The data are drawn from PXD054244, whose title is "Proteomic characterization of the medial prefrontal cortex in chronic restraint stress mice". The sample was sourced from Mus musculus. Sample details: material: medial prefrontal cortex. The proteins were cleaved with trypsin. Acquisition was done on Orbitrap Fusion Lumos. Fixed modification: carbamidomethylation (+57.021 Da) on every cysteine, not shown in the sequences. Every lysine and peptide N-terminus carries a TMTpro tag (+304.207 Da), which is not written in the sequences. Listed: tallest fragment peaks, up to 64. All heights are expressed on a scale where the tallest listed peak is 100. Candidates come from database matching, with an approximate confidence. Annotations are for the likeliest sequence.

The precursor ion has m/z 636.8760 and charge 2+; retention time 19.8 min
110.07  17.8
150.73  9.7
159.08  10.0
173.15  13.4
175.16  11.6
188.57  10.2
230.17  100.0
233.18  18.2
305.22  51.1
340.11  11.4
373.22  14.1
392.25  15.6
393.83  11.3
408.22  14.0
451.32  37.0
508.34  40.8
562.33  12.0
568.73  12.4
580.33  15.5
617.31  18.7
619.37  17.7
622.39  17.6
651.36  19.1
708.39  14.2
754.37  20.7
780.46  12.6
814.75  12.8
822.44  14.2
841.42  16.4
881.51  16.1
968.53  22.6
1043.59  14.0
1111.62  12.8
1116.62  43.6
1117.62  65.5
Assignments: y_1 +K 451.32 | y_3 +GN 622.39 | y_5 +SA 780.46 | y_6 +T 881.51 | b_1 +S 392.25 | b_3 +TS 580.33 | b_5 +AG 708.39 | b_6 +N 822.44 | whole tag 305.22
Candidate peptides:
1) STSAGNK, 99%
Chemical formula: C41[13C]14H95N11[15N]4O18
Explained intensity: 25%
Bonds covered: 6 of 6
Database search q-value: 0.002
Protein match: Cytospin-A (Specc1l, Q2KN98)
Taxon: Mus musculus